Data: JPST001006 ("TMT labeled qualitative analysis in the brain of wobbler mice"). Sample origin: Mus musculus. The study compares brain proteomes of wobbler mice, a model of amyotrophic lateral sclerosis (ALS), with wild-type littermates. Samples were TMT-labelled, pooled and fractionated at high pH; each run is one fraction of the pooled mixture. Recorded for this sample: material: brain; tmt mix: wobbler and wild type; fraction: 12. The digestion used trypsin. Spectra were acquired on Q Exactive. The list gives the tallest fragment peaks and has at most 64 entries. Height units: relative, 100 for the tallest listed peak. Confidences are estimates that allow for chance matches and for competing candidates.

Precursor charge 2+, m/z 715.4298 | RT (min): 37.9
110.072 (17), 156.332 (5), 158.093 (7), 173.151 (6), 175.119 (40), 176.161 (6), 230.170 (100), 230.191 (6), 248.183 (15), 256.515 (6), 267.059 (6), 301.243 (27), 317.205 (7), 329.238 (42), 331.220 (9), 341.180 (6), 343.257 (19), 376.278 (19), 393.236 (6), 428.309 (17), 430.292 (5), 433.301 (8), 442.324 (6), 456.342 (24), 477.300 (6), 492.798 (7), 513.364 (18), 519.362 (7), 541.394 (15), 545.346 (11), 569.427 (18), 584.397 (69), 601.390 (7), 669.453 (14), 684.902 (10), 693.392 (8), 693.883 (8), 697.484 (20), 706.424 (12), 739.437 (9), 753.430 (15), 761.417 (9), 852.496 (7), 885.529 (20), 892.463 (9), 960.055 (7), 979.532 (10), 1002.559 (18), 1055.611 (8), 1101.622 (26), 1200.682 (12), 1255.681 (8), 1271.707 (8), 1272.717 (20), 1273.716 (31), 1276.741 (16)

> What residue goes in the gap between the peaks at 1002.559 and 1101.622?
They sit 99.063 apart, and that matches valine (V) (residue mass 99.068).

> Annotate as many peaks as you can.
230.170 is tag ion; 329.238 is b1; 175.119 is y1; 301.243 is a1; 1101.622 is y10; 885.529 is b6; 1002.559 is y9; 428.309 is b2; 541.394 is b3; 669.453 is b4; 706.424 is p-H2O++; 545.346 is y5; 761.417 is y7; 158.093 is y1-NH3

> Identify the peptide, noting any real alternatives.
(+229.16)-VVLQSEVASLR
Estimated probability: 99%

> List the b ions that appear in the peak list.
b1, b2, b3, b4 and b6.

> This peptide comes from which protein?
Signal-induced proliferation-associated 1-like protein 3 (Sipa1l3, G3X9J0), residues 1735 to 1745.

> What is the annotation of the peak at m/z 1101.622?
At m/z 1101.622: y10, corresponding to the last 10 residues (VLQSEVASLR), charge 1+.

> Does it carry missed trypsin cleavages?
The peptide contains none.